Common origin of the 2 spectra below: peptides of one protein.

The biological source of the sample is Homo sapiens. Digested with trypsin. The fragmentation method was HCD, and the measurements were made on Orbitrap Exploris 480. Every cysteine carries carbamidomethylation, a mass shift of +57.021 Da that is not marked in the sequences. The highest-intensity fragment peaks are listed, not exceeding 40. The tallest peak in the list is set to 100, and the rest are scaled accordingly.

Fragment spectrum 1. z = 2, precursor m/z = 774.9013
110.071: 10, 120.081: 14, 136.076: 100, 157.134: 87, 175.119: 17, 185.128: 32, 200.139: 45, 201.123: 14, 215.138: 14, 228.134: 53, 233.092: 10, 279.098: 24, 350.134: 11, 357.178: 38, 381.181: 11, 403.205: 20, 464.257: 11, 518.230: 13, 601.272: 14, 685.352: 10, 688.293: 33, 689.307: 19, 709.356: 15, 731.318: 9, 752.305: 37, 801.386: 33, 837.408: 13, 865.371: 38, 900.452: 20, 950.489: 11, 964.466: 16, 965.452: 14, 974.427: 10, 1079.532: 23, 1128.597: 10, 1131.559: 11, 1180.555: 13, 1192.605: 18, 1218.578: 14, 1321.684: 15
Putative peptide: NLEIELQSQLSM[Oxidation]K
Est. probability: 99%
Fragment ions: 200.139 -> a2; 228.134 -> b2; 357.178 -> b3; 381.181 -> y3; 709.356 -> y6; 837.408 -> y7; 950.489 -> y8; 1079.532 -> y9; 1192.605 -> y10; 1321.684 -> y11

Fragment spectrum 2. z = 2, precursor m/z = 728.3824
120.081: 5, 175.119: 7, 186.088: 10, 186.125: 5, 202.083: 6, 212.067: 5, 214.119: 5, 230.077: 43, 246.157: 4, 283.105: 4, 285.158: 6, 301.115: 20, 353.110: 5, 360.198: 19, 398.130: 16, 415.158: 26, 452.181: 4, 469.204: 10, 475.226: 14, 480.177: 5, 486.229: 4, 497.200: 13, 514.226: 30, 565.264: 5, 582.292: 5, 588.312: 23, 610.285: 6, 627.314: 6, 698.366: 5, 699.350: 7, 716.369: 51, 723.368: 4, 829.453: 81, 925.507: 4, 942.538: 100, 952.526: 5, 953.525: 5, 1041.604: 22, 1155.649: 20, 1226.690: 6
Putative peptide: DNANVLLQIDNAR
Est. probability: 99%
Fragment ions: 175.119 -> y1; 186.088 -> int NA; 186.125 -> int NV-CO; 202.083 -> a2; 212.067 -> b2-H2O; 214.119 -> int NV; 230.077 -> b2; 246.157 -> y2; 283.105 -> b3-H2O; 285.158 -> int ANV; 301.115 -> b3; 360.198 -> y3; 398.130 -> b4-NH3; 415.158 -> b4; 475.226 -> y4; 486.229 -> a5; 497.200 -> b5-NH3; 514.226 -> b5; 588.312 -> y5; 610.285 -> b6-NH3; 627.314 -> b6; 698.366 -> y6-H2O; 716.369 -> y6; 723.368 -> b7-NH3; 829.453 -> y7; 925.507 -> y8-NH3; 942.538 -> y8; 1041.604 -> y9; 1155.649 -> y10; 1226.690 -> y11

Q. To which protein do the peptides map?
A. Keratin, type I cytoskeletal 14 (KRT14, P02533).

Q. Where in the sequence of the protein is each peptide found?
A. DNANVLLQIDNAR (182-194), NLEIELQSQLSMK (340-352).

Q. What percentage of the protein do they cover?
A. 6% of the protein: 26 of 472 residues.